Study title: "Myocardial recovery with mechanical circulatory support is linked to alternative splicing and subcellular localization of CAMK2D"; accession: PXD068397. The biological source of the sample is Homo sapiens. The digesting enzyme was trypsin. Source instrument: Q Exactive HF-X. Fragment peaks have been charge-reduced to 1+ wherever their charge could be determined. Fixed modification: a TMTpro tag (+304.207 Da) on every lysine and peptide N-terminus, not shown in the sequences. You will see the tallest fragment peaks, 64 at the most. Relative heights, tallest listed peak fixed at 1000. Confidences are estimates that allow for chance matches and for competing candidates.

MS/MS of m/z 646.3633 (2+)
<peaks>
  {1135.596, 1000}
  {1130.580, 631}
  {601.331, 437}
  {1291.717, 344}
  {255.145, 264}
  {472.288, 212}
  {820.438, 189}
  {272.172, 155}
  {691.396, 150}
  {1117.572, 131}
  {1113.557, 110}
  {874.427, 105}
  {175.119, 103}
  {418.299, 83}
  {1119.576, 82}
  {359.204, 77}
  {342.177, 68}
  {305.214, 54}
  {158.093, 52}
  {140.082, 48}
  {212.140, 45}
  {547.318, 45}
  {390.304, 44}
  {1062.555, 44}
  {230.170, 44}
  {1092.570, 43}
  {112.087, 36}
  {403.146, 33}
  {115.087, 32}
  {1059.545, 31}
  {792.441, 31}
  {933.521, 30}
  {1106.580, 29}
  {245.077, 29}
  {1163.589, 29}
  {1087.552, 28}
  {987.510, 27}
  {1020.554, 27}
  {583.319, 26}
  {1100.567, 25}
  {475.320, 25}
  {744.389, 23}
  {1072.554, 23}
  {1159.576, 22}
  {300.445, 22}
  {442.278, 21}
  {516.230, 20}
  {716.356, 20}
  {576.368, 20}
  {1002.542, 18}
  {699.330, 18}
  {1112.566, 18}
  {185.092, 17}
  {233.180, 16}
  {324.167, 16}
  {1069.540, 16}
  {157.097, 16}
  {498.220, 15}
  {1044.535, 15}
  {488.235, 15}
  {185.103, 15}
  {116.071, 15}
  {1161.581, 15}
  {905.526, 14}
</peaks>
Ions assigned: y5 601.33, parent 1291.72, y2-NH3 255.15, y4 472.29, b5 820.44, y2 272.17, b4 691.40, y8 874.43, y1 175.12, b1 418.30, y3 359.20, y3-NH3 342.18, cleaved tag 305.21, y1-NH3 158.09, a1 390.30, Imm-R-NH3 112.09, int(GTDE) 403.15, a5 792.44, b6 933.52, b7 1020.55, y5-H2O 583.32, b2 475.32, y6 716.36, b3 576.37, b7-H2O 1002.54, y6-NH3 699.33, a6 905.53
Best match: LGTDEISPR
Confidence: 0.99
Competing matches: none found
Modified residues: only the fixed ones
Formula: C49[13C]7H95N13[15N]2O19
Calculated mass: 1290.7104 Da
Intensity explained: 49%
Backbone bonds with an ion: 8 of 8
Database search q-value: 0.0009
Protein's organism: Homo sapiens